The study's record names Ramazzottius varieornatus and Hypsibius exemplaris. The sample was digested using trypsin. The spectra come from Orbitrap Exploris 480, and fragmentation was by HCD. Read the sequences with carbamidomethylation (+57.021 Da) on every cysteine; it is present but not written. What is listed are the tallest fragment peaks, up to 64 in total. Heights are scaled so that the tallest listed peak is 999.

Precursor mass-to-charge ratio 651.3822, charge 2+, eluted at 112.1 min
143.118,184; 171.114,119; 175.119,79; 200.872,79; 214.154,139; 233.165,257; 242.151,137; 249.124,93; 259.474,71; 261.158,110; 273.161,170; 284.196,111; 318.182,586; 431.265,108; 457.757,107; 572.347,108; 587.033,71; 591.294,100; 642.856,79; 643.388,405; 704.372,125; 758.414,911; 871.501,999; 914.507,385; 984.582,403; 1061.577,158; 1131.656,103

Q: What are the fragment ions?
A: y1 +R at 175.12 | y5 at 572.35 | y6 +A at 643.39 | y7 +D at 758.41 | y8 +I at 871.50 | y9 +I at 984.58 | y10 +F at 1131.66 | b2 +GL at 171.11 | b3 +F at 318.18 | b4 +I at 431.27 | a2 at 143.12 | internal-LF-CO at 233.17 | internal-LF at 261.16 | internal-GIL at 284.20

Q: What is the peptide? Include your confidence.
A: GLFIIDANGILR
Match confidence: firm, 99%

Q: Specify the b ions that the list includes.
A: b2, b3 and b4.

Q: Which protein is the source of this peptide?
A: thioredoxin-dependent peroxiredoxin (RvY_00979-1, A0A1D1UIB0, Ramazzottius varieornatus), residues 181 to 192.